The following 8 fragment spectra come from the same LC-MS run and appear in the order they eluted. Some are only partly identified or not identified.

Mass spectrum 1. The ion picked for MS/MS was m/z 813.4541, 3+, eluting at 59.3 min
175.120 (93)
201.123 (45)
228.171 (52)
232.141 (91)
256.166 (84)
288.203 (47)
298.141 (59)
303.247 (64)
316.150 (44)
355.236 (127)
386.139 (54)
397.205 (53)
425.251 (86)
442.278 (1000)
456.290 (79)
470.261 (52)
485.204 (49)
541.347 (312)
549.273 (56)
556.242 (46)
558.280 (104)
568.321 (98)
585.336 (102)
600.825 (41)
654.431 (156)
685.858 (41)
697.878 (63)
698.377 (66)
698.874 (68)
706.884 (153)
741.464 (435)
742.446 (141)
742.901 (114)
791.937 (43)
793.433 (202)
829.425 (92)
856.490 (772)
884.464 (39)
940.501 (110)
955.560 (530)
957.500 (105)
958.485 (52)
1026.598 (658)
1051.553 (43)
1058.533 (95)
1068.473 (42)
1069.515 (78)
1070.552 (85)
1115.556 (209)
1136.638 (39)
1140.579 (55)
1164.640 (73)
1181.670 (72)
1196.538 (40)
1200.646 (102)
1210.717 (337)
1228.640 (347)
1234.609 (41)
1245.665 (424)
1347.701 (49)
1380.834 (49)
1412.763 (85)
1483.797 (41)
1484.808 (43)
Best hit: ISVREPM[Oxidation]QTGIK[Propionyl]AVDSLVPIGR
Probability: 90%
Modified residues: oxidation on M7 and propionylation on K12
Intensity explained: 77%
Protein: ATP synthase F(1) complex subunit alpha, mitochondrial (ATP5F1A, P25705)
Protein positions: 183-204
Peaks accounted for: 175.120 is y1, 201.123 is b2, 228.171 is int. K[Propionyl]A-CO, 232.141 is y2, 256.166 is int. K[Propionyl]A, 298.141 is int. DSL-H2O, 316.150 is int. DSL, 355.236 is int. GIK[Propionyl], 425.251 is y4-NH3, 442.278 is y4, 456.290 is b4, 470.261 is int. K[Propionyl]AVD, 541.347 is y5, 549.273 is b10-H2O^2, 558.280 is b10^2, 585.336 is b5, 654.431 is y6, 697.878 is b12-H2O^2, 698.377 is b12-NH3^2, 698.874 is b12-NH3^2 13C, 706.884 is b12^2, 741.464 is y7, 791.937 is b14^2, 829.425 is b7, 856.490 is y8, 940.501 is b17-H2O^2, 955.560 is y9, 1026.598 is y10, 1051.553 is b10-CH4SO, 1058.533 is b9, 1115.556 is b10, 1164.640 is b11-CH4SO, 1200.646 is a11, 1210.717 is y11, 1228.640 is b11, 1380.834 is y13, 1412.763 is b12, 1483.797 is b13, 1484.808 is b13 13C

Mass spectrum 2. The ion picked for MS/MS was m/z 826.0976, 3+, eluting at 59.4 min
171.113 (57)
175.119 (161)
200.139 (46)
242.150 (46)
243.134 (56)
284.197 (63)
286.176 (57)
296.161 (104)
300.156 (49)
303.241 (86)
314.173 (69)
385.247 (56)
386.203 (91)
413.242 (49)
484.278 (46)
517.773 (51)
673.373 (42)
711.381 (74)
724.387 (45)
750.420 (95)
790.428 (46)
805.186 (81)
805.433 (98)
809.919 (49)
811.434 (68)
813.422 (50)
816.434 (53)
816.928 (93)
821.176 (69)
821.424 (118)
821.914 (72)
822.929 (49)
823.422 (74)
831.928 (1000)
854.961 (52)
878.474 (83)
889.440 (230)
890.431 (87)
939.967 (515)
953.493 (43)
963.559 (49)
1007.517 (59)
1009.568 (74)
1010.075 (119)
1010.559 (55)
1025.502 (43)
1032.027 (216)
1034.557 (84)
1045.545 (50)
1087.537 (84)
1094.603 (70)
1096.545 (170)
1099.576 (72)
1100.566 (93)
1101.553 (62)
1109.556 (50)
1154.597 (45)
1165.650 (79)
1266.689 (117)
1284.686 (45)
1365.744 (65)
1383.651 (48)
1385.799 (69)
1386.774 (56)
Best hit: LGIEK[Propionyl]TDPTTLTDEEINRFAR as its M+1 isotope
Probability: 40%
Not ruled out: something else (60%)
Peaks accounted for: 171.113 is b2, 175.119 is y1, 243.134 is int. IE, 284.197 is b3, 286.176 is int. K[Propionyl]T, 296.161 is int. EK[Propionyl]-H2O, 300.156 is int. GIE, 314.173 is int. EK[Propionyl], 385.247 is a4, 413.242 is b4, 484.278 is int. GIEK[Propionyl], 517.773 is y8^2, 822.929 is y14-H2O^2, 823.422 is y14-NH3^2, 831.928 is y14^2, 889.440 is y15^2, 939.967 is y16^2, 1032.027 is y17^2, 1087.537 is y18-H2O^2, 1096.545 is y18^2

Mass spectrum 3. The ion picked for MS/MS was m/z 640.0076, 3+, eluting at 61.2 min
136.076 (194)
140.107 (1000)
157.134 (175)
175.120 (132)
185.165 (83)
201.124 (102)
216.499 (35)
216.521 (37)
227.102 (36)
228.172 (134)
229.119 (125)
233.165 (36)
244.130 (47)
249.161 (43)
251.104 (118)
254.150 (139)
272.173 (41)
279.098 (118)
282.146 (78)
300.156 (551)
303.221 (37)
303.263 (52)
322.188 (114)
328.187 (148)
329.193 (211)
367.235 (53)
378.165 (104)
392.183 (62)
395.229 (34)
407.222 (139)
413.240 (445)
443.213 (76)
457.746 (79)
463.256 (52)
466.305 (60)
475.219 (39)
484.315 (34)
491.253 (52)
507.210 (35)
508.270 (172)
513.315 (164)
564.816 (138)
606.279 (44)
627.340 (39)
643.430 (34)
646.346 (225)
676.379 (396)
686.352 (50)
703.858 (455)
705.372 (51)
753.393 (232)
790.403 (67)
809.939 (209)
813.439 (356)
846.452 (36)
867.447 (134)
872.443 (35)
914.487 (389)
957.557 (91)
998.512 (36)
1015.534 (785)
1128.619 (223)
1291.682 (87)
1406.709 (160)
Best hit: K[Propionyl]DLVDYITTHYK[Propionyl]GPR
Probability: 80%
Not ruled out: [Propionyl]-KDLVDYITTHYK[Propionyl]GPR (10%)
Protein: Mitochondrial-processing peptidase subunit beta (PMPCB, O75439)
Protein positions: 224-238
Peaks accounted for under the best match: 136.076 is imm(Y), 157.134 is a1, 175.120 is y1, 201.124 is int. DL-CO, 229.119 is int. DL, 251.104 is int. DY-CO, 272.173 is y2, 279.098 is int. DY, 282.146 is b2-H2O, 300.156 is b2, 328.187 is int. DLV, 329.193 is y3, 378.165 is int. VDY, 392.183 is int. DYI, 395.229 is b3-H2O, 407.222 is y6^2, 413.240 is b3, 443.213 is int. DLVD, 457.746 is y7^2, 491.253 is int. LVDY, 508.270 is y8^2, 513.315 is y4, 564.816 is y9^2, 627.340 is b5, 646.346 is y10^2, 676.379 is y5, 703.858 is y11^2, 753.393 is y12^2, 790.403 is b6, 809.939 is y13^2, 813.439 is y6, 867.447 is y14^2, 914.487 is y7, 998.512 is y8-NH3, 1015.534 is y8, 1128.619 is y9, 1291.682 is y10, 1406.709 is y11

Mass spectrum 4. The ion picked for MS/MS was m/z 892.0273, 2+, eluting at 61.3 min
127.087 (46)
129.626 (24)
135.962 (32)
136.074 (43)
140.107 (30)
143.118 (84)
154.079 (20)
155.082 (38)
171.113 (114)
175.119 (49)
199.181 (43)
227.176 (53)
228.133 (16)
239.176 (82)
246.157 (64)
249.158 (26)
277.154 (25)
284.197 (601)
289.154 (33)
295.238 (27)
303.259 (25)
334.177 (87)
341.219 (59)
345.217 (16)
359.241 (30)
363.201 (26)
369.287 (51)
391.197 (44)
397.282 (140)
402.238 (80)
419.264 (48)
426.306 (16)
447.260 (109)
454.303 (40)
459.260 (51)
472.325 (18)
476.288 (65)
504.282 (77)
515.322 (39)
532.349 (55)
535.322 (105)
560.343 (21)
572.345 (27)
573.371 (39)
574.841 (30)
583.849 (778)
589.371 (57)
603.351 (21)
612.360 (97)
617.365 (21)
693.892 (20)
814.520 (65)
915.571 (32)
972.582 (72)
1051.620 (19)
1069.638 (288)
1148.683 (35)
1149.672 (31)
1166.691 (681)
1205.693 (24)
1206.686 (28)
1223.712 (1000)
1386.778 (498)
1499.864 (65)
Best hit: GILLYGPPGTGK[Propionyl]TLIAR
Probability: 90%
Modified residues: propionylation on K12
Intensity explained: 87%
Protein: Transitional endoplasmic reticulum ATPase (VCP, P55072)
Protein positions: 240-256
Peaks accounted for: 127.087 is int. GP-CO, 136.074 is imm(Y), 143.118 is a2, 155.082 is int. GP, 171.113 is b2, 175.119 is y1, 199.181 is int. IL-CO, 227.176 is int. IL, 246.157 is y2, 249.158 is int. LY-CO, 277.154 is int. LY, 284.197 is b3, 334.177 is int. LYG, 359.241 is y3, 369.287 is a4, 397.282 is b4, 447.260 is int. LLYG, 472.325 is y4, 532.349 is a5, 535.322 is y10^2, 560.343 is b5, 573.371 is y5, 574.841 is y11-H2O^2, 583.849 is y11^2, 589.371 is a6, 603.351 is y12-H2O^2, 612.360 is y12^2, 617.365 is b6, 693.892 is y13^2, 814.520 is y7, 915.571 is y8, 972.582 is y9, 1051.620 is y10-H2O, 1069.638 is y10, 1148.683 is y11-H2O, 1149.672 is y11-NH3, 1166.691 is y11, 1205.693 is y12-H2O, 1206.686 is y12-NH3, 1223.712 is y12, 1386.778 is y13, 1499.864 is y14

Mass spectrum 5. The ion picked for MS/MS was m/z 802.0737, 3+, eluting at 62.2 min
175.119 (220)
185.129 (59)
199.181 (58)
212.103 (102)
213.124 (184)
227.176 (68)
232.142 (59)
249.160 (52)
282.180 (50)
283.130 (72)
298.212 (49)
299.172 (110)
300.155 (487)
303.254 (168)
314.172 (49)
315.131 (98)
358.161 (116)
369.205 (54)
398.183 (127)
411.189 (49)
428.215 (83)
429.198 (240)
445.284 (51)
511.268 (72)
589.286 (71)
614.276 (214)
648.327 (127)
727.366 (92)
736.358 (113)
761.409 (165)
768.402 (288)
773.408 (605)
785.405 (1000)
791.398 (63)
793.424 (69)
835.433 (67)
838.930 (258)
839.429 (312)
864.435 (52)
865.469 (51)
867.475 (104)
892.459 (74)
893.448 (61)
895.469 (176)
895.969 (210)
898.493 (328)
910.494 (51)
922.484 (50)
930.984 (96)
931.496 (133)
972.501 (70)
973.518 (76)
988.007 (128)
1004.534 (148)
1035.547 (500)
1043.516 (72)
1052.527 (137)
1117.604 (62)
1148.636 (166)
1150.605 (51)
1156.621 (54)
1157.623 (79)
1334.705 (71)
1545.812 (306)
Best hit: DK[Propionyl]ENALMPNWLHLPVGYHGR as its M+1 isotope
Probability: 90%
Modified residues: propionylation on K2
Intensity explained: 74%
Protein: Fumarylacetoacetase (FAH, P16930)
Protein positions: 143-162
Peaks accounted for: 175.119 is y1, 185.129 is int. AL, 212.103 is int. PN, 232.142 is y2, 283.130 is b2-NH3, 299.172 is int. NAL, 300.155 is b2, 314.172 is int. K[Propionyl]E, 315.131 is int. ENA, 369.205 is y3, 398.183 is int. PNW, 411.189 is b3-H2O, 428.215 is int. K[Propionyl]EN, 429.198 is b3, 511.268 is int. PNWL, 589.286 is y5, 614.276 is b5, 648.327 is int. PNWLH, 727.366 is b6, 761.409 is int. PNWLHL, 773.408 is y13^2, 785.405 is y7, 838.930 is y14^2, 839.429 is y14^2 13C, 895.469 is y15^2, 895.969 is y15^2 13C, 898.493 is y8, 922.484 is y16-NH3^2, 930.984 is y16^2, 988.007 is y17^2, 1035.547 is y9, 1043.516 is y18-H2O^2, 1052.527 is y18^2, 1148.636 is y10, 1334.705 is y11, 1545.812 is y13

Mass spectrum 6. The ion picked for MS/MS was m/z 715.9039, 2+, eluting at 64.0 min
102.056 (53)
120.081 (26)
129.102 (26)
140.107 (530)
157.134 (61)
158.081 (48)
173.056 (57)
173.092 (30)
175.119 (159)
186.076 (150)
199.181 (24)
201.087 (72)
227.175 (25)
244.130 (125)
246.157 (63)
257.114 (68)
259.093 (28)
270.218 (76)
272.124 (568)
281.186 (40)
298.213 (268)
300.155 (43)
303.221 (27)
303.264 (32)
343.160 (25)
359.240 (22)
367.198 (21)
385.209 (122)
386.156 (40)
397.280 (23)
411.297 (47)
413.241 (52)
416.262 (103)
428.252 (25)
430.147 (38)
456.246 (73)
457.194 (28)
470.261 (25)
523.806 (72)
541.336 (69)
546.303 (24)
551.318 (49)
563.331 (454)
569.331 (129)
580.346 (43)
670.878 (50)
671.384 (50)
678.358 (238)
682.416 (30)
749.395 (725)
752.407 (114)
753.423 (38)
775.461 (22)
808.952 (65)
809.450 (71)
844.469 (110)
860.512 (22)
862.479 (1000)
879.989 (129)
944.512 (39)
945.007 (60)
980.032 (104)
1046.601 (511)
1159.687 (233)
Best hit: DGVLK[Propionyl]LADFGLAR
Probability: 90%
Modified residues: propionylation on K5
Intensity explained: 70%
Protein: Cyclin-dependent kinase 9 (CDK9, P50750)
Protein positions: 160-172
Peaks accounted for: 120.081 is imm(F), 173.056 is b2, 175.119 is y1, 244.130 is a3, 246.157 is y2, 270.218 is int. LK[Propionyl]-CO, 272.124 is b3, 298.213 is int. LK[Propionyl], 300.155 is int. LAD, 359.240 is y3, 367.198 is b4-H2O, 385.209 is b4, 397.280 is int. VLK[Propionyl], 411.297 is int. LK[Propionyl]L, 416.262 is y4, 523.806 is y9^2, 541.336 is a5, 546.303 is y5-NH3, 551.318 is b5-H2O, 563.331 is y5, 569.331 is b5, 580.346 is y10^2, 678.358 is y6, 682.416 is b6, 749.395 is y7, 844.469 is y8-H2O, 862.479 is y8, 1046.601 is y9, 1159.687 is y10

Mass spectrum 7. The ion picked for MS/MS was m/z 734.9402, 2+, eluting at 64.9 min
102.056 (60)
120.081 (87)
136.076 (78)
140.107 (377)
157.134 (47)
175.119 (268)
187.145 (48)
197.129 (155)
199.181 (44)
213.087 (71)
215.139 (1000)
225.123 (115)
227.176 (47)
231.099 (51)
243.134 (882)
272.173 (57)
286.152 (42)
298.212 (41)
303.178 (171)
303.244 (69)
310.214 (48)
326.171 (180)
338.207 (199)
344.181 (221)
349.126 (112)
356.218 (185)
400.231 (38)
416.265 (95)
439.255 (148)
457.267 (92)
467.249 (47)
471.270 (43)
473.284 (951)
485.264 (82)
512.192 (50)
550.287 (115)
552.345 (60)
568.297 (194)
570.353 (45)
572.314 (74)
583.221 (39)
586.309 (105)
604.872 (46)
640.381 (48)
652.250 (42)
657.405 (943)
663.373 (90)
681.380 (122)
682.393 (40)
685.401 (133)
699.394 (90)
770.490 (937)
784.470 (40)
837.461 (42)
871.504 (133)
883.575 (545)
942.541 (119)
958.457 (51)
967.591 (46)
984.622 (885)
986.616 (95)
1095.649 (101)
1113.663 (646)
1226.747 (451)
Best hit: EILETLIK[Propionyl]GLQR
Probability: 90%
Modified residues: propionylation on K8
Intensity explained: 80%
Protein: Glutamine--fructose-6-phosphate aminotransferase [isomerizing] 1 (GFPT1, Q06210)
Protein positions: 18-29
Peaks accounted for: 102.056 is a1, 175.119 is y1, 199.181 is int. IL-CO, 213.087 is int. ET-H2O, 215.139 is a2, 225.123 is b2-H2O, 227.176 is int. IL, 231.099 is int. ET, 243.134 is b2, 286.152 is y2-NH3, 298.212 is int. IK[Propionyl], 303.178 is y2, 326.171 is int. LET-H2O, 338.207 is b3-H2O, 344.181 is int. LET, 356.218 is b3, 416.265 is y3, 457.267 is a4, 467.249 is b4-H2O, 473.284 is y4, 485.264 is b4, 568.297 is b5-H2O, 586.309 is b5, 604.872 is y10-H2O^2, 640.381 is y5-NH3, 657.405 is y5, 681.380 is b6-H2O, 699.394 is b6, 770.490 is y6, 883.575 is y7, 967.591 is y8-NH3, 984.622 is y8, 1095.649 is y9-H2O, 1113.663 is y9, 1226.747 is y10

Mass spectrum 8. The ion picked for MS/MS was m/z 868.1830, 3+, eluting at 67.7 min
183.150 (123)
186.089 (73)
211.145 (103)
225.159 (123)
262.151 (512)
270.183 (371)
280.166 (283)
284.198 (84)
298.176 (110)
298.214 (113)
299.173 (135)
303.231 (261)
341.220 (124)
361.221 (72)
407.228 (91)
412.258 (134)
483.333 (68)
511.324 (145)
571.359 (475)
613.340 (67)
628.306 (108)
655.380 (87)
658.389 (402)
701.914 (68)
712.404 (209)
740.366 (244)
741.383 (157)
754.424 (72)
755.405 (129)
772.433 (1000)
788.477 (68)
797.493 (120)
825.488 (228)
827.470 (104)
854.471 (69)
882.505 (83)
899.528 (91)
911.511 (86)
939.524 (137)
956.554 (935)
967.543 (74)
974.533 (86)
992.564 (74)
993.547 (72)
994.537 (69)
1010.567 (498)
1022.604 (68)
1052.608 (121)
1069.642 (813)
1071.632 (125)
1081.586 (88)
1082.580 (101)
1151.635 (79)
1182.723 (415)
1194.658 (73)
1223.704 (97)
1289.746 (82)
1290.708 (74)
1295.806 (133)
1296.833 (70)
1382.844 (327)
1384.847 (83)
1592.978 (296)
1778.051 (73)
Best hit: VAVLGASGGIGQPLSLLLK[Propionyl]NSPLVSR
Probability: 90%
Modified residues: propionylation on K19
Intensity explained: 78%
Protein: Malate dehydrogenase, mitochondrial (MDH2, P40926)
Protein positions: 27-52
Peaks accounted for: 183.150 is int. PL-CO, 186.089 is int. GQ, 211.145 is int. PL, 262.151 is y2, 270.183 is b3, 280.166 is int. PLS-H2O, 284.198 is int. AVL, 298.176 is int. PLS, 298.214 is int. LK[Propionyl], 299.173 is int. K[Propionyl]N, 341.220 is int. AVLG, 361.221 is y3, 412.258 is int. LK[Propionyl]N, 483.333 is a6, 511.324 is b6, 571.359 is y5, 655.380 is b8, 658.389 is y6, 712.404 is b9, 754.424 is y7-H2O, 755.405 is y7-NH3, 772.433 is y7, 788.477 is y14-NH3^2, 797.493 is a10, 825.488 is b10, 882.505 is b11, 939.524 is y8-NH3, 956.554 is y8, 992.564 is b12-H2O, 993.547 is b12-NH3, 1010.567 is b12, 1052.608 is y9-NH3, 1069.642 is y9, 1182.723 is y10, 1290.708 is b15-NH3, 1295.806 is y11, 1382.844 is y12, 1592.978 is y14, 1778.051 is y16

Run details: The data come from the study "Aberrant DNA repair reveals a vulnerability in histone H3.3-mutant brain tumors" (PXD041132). In terms of species, the sample is from Homo sapiens. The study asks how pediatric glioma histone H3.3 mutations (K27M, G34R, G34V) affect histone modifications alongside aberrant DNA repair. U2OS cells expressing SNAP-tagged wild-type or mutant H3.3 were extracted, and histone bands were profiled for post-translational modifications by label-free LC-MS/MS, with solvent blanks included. Protein cleavage by trypsin. Peptides were fragmented with HCD and the spectra were recorded on Q Exactive HF.